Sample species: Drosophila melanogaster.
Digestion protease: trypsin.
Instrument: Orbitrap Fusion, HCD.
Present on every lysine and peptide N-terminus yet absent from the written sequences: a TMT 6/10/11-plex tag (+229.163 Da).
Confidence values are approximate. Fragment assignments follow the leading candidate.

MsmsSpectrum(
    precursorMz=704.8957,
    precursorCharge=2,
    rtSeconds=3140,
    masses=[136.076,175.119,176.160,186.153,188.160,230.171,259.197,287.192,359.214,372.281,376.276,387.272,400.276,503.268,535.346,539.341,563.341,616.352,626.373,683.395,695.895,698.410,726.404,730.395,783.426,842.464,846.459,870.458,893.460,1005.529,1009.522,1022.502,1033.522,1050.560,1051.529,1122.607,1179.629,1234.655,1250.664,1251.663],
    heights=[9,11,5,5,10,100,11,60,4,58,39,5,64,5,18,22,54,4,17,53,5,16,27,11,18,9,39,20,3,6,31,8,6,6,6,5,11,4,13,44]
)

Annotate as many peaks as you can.
136.08 is immonium Y, 230.17 is tag ion, 259.20 is a1, 287.19 is b1, 372.28 is a2, 376.28 is y1, 400.28 is b2, 535.35 is a3, 539.34 is y2, 563.34 is b3, 626.37 is y3, 683.40 is y4, 695.90 is prec-H2O++, 698.41 is a4, 726.40 is b4, 783.43 is b5, 842.46 is a6, 846.46 is y5, 870.46 is b6, 1005.53 is a7, 1009.52 is y6, 1033.52 is b7, 1122.61 is y7

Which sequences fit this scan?
GIYYGSYK
P(correct): 0.99
Likely co-fragmented peptide: EGSINYELVR, 2+, precursor 704.89. Ions: 175.12 is y1, 387.27 is y3, 503.27 is b3, 616.35 is b4, 730.40 is b5, 893.46 is b6, 1022.50 is b7, 1050.56 is y9, 1234.66 is b9